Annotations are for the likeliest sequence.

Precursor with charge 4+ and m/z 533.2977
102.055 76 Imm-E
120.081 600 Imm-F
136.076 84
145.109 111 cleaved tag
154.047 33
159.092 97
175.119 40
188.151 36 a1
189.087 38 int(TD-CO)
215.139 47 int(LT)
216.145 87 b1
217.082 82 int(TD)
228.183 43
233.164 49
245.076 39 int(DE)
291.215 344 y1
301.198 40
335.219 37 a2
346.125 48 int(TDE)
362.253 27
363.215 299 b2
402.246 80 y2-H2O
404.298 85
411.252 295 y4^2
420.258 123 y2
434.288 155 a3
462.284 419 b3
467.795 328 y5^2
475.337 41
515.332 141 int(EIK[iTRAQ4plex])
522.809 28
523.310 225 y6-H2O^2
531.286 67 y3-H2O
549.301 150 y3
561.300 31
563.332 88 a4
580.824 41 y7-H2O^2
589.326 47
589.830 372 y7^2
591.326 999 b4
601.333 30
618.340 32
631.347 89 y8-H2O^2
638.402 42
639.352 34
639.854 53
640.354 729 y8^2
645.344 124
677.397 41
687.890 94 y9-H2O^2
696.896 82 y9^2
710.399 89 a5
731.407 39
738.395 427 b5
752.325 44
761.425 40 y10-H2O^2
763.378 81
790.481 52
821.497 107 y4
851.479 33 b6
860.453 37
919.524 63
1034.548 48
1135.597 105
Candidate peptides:
  [iTRAQ4plex]-AFVEFLTDEIK[iTRAQ4plex]EEK[iTRAQ4plex], very strong, 99%
Modifications: an iTRAQ 4-plex tag on the N-terminus, an iTRAQ 4-plex tag on K11 and an iTRAQ 4-plex tag on K14
Elemental formula: C90[13C]9H156N19[15N]3O29
Theoretical neutral mass: 2129.1622 Da
Error: -0.2 ppm
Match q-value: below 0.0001
Organism: Mus musculus
Precursor neutral mass: 2129.162 Da

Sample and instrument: Material from Mus musculus was analysed. Sample conditions: material: sperm; itraq mix: Cmtm4 knockout and wild type. The proteins had been digested by trypsin. MS/MS acquired on Q Exactive.